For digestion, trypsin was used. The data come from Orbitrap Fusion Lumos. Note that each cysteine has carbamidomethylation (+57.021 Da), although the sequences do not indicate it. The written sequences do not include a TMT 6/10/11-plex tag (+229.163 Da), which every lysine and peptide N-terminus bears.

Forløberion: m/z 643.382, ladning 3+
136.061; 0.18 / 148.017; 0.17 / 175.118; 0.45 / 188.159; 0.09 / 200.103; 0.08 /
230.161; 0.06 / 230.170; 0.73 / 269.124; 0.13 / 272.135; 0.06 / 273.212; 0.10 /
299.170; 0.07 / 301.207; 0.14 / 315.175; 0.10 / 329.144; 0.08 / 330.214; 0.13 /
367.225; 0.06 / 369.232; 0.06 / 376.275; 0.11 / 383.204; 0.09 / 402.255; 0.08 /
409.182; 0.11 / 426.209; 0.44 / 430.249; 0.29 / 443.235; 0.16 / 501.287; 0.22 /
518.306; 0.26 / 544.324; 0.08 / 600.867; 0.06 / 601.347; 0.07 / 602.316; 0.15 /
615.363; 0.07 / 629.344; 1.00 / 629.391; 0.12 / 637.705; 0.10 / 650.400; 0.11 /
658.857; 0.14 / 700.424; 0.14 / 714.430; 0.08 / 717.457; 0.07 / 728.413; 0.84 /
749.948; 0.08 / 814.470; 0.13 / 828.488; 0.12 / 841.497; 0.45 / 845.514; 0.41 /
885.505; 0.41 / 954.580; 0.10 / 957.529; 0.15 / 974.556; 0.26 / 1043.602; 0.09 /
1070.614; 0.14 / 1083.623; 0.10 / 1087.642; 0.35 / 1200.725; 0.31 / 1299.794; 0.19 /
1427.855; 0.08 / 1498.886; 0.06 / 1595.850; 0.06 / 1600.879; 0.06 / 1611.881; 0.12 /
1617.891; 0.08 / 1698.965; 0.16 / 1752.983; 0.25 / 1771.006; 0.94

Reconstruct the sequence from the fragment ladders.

From precursor m/z 643.382 and charge 3+, the neutral mass comes to 1927.124 Da.

From a start of water plus a proton (19.018), the y ions read from the C-terminal end:
y1 175.118: +156.100 = R
y ion 717.457: +542.339 = a gap (residues unknown)
y ion 845.514: +128.057 = Q
y ion 974.556: +129.042 = E
y ion 1087.642: +113.086 = L/I
y ion 1200.725: +113.083 = L/I
y ion 1299.794: +99.069 = V
y ion 1427.855: +128.061 = Q
y ion 1498.886: +71.031 = A
Step from the final y ion to the whole peptide (MH+): 429.25 = a gap (could be A + E, after taking off the terminal +229.16, in either order)

Series: b; read from: N-terminus; start: a proton (1.007):
b1 301.207: +300.200 = A with the terminal +229.16
b2 430.249: +129.042 = E
b3 501.287: +71.038 = A
b4 629.344: +128.057 = Q
b5 728.413: +99.069 = V
b6 841.497: +113.084 = L/I
b7 954.580: +113.083 = L/I
b8 1083.623: +129.043 = E

Result: AEAQVLLEQ<gap 542.339>R, incomplete where a mass is shown. Mass does not tell L from I, so L stands for either.

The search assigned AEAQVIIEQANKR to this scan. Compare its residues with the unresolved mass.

542.339: ANK(tmt), 542.338 by calculation
The whole peptide comes to 1927.126 Da, against 1927.124 measured.

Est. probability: 99%
Peak identities: 175.118 is y1, 717.457 is y4, 845.514 is y5, 974.556 is y6, 1087.642 is y7, 544.324 is y7²⁺, 1200.725 is y8, 600.867 is y8²⁺, 1299.794 is y9, 650.400 is y9²⁺, 1427.855 is y10, 714.430 is y10²⁺, 1498.886 is y11, 749.948 is y11²⁺, 814.470 is y12²⁺, 301.207 is b1, 430.249 is b2, 501.287 is b3, 629.344 is b4, 728.413 is b5, 841.497 is b6, 954.580 is b7, 1083.623 is b8, 629.391 is y3-NH3, 700.424 is y4-NH3, 828.488 is y5-NH3, 957.529 is y6-NH3, 1070.614 is y7-NH3, 273.212 is a1, 402.255 is a2, 601.347 is a4, 637.705 is precursor-NH3³⁺, 200.103 is int AQ, 299.170 is int AQV, 329.144 is int EAQ, 230.170 is tag ion